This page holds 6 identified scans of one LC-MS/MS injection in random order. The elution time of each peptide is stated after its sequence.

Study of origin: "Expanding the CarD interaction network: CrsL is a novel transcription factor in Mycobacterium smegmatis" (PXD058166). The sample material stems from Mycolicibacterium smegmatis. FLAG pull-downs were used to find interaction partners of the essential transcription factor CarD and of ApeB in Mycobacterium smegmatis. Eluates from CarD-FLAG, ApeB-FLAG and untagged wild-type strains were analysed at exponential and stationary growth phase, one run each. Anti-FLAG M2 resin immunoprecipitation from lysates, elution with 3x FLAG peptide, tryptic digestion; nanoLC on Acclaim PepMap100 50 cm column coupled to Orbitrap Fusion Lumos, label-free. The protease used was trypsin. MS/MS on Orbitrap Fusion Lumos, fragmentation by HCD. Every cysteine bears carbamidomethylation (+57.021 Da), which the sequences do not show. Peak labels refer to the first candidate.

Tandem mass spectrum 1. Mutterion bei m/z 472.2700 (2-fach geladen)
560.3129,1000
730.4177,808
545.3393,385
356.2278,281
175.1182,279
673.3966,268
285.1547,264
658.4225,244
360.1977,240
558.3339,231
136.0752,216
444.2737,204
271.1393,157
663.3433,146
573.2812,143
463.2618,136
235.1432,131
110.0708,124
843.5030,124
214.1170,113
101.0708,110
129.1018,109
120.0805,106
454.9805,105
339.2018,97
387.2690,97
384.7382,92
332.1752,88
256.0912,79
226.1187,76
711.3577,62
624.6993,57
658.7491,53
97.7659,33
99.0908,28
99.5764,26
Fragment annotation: 175.12 is y1 +R, 360.20 is y3 +GQ, 560.31 is y5 +SL, 673.40 is y6 +L, 730.42 is y7 +G, 214.12 is b3 +GGV, 271.14 is b4 +G, 463.26 is precursor-H2O++, 101.07 is imm Q
Match: GGVGLSLGQR, secure
Probable second peptide in the scan: VGQISAVIR (2+), giving 285.15 is b3, 387.27 is y3, 545.34 is y5, 658.42 is y6, 843.50 is y8
Eluted at 27.8 min

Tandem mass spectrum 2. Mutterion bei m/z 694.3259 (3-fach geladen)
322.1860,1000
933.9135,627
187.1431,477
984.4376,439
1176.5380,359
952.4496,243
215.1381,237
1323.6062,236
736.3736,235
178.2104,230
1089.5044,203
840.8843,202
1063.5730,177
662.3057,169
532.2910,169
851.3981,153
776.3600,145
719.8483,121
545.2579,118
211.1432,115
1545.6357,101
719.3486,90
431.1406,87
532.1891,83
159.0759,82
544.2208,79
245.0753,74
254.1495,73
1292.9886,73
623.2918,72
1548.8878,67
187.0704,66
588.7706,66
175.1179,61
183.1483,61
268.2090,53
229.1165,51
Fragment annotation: 175.12 is y1 +R, 322.19 is y2 +F, 623.29 is y4 +WD, 736.37 is y5 +L, 851.40 is y6 +D, 952.45 is y7 +T, 1089.50 is y8 +H, 545.26 is y8++, 1176.54 is y9 +S, 588.77 is y9++, 1323.61 is y10 +F, 662.31 is y10++, 776.36 is y12++ +DI, 840.88 is y13++ +E, 933.91 is y15++ +GE, 984.44 is y16++ +T, 215.14 is b2 +IT, 719.35 is y5-NH3, 254.15 is b3-H2O, 187.14 is a2, 159.08 is int. TG, 187.07 is int. GE, 229.12 is int. DI, 245.08 is int. ED, 431.14 is int. GEED
Match: ITGEEDIFSHTDLWDFR, secure
Eluted at 61.4 min

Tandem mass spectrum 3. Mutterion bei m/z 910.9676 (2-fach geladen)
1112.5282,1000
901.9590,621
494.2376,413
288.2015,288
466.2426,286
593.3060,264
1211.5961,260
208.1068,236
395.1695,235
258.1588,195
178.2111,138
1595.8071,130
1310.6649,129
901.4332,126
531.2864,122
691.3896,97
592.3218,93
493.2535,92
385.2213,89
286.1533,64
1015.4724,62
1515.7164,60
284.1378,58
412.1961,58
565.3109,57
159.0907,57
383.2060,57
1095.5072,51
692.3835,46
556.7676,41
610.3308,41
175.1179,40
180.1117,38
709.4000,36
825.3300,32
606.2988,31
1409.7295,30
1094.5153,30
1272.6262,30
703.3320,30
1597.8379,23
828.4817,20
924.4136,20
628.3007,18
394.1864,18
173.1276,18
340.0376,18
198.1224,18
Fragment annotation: 175.12 is y1 +R, 288.20 is y2 +I, 531.29 is y4 +QD, 703.33 is y6 +GD, 901.43 is y8 +PT, 1015.47 is y9 +N, 1112.53 is y10 +P, 556.77 is y10++, 1211.60 is y11 +V, 606.30 is y11++, 1310.66 is y12 +V, 1409.73 is y13 +V, 1595.81 is y14 +W, 412.20 is b3 +QPW, 610.33 is b5 +VV, 709.40 is b6 +V, 385.22 is y3-H2O, 628.30 is y5-H2O, 1094.52 is y10-H2O, 1095.51 is y10-NH3, 208.11 is b2-H2O, 394.19 is b3-H2O, 395.17 is b3-NH3, 493.25 is b4-H2O, 494.24 is b4-NH3, 592.32 is b5-H2O, 593.31 is b5-NH3, 691.39 is b6-H2O, 1272.63 is b12-H2O, 1515.72 is b14-H2O, 198.12 is a2, 901.96 is precursor-H2O++, 258.16 is int. WV-CO, 284.14 is int. PW, 286.15 is int. WV, 383.21 is int. PWV, 159.09 is imm W
Match: QPWVVVPNPTGDQDIR, secure
Eluted at 48.4 min

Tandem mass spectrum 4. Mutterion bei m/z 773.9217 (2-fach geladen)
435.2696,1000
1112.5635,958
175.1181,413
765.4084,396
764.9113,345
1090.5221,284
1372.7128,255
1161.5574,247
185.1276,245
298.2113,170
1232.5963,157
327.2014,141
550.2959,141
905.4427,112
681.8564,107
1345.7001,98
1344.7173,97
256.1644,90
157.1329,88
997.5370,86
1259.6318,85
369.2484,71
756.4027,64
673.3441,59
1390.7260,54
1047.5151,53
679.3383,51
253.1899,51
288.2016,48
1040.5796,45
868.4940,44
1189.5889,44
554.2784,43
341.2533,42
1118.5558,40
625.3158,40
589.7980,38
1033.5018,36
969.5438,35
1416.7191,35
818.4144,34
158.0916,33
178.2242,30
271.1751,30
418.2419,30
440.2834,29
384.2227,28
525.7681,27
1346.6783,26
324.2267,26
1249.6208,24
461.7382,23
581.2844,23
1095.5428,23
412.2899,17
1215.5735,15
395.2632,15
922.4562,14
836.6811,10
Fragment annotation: 175.12 is y1 +R, 288.20 is y2 +L, 435.27 is y3 +F, 550.30 is y4 +D, 679.34 is y5 +E, 461.74 is y7++ +SR, 525.77 is y8++ +Q, 554.28 is y9++ +G, 589.80 is y10++ +A, 1249.62 is y11 +A, 625.32 is y11++, 681.86 is y12++ +L, 185.13 is b2 +IA, 298.21 is b3 +L, 369.25 is b4 +A, 440.28 is b5 +A, 868.49 is b9, 997.54 is b10 +E, 1112.56 is b11 +D, 1259.63 is b12 +F, 1372.71 is b13 +L, 158.09 is y1-NH3, 271.18 is y2-NH3, 418.24 is y3-NH3, 818.41 is y6-NH3, 905.44 is y7-NH3, 1033.50 is y8-NH3, 1090.52 is y9-NH3, 1161.56 is y10-NH3, 581.28 is y10-NH3++, 1232.60 is y11-NH3, 673.34 is y12-NH3++, 1416.72 is y13-NH3, 1095.54 is b11-NH3, 157.13 is a2, 341.25 is a4, 412.29 is a5, 969.54 is a10, 1344.72 is a13, 764.91 is precursor-H2O++, 765.41 is precursor-NH3++, 256.16 is int. ALA, 327.20 is int. ALAA
Match: IALAAGQSREDFLR, secure
Eluted at 32.9 min

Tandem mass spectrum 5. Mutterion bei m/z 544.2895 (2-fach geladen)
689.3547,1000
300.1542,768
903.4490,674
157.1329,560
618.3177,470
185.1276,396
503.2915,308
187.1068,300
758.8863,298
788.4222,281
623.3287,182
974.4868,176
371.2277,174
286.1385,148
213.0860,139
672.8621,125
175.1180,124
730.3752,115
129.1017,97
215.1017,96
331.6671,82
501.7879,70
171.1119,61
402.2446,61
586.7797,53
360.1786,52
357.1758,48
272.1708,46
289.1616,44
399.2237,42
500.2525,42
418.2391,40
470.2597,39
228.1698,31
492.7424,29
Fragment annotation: 175.12 is y1 +R, 289.16 is y2 +N, 402.24 is y3 +L, 503.29 is y4 +T, 618.32 is y5 +D, 689.35 is y6 +A, 788.42 is y7 +V, 903.45 is y8 +D, 974.49 is y9 +A, 185.13 is b2 +LA, 300.15 is b3 +D, 399.22 is b4 +V, 470.26 is b5 +A, 157.13 is a2, 371.23 is a4, 171.11 is int. VA, 187.11 is int. DV-CO, 215.10 is int. DV, 286.14 is int. ADV, 357.18 is int. ADVA
Match: LADVADTLNR, secure
Eluted at 29.1 min

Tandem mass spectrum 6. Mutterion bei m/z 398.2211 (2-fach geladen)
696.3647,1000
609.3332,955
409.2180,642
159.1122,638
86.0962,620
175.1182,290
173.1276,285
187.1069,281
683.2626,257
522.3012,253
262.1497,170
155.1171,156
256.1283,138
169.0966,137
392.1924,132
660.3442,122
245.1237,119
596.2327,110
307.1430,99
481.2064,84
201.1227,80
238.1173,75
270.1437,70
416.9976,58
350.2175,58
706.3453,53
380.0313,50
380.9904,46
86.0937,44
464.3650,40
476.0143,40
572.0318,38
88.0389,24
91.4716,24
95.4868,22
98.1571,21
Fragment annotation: 175.12 is y1 +R, 262.15 is y2 +S, 409.22 is y3 +F, 522.30 is y4 +L, 609.33 is y5 +S, 696.36 is y6 +S, 187.11 is b2 +VS, 245.12 is y2-NH3, 392.19 is y3-NH3, 169.10 is b2-H2O, 256.13 is b3-H2O, 159.11 is a2, 173.13 is int. SL-CO, 201.12 is int. SL, 86.10 is imm L/I
Match: VSSLFSR, secure
Eluted at 27.1 min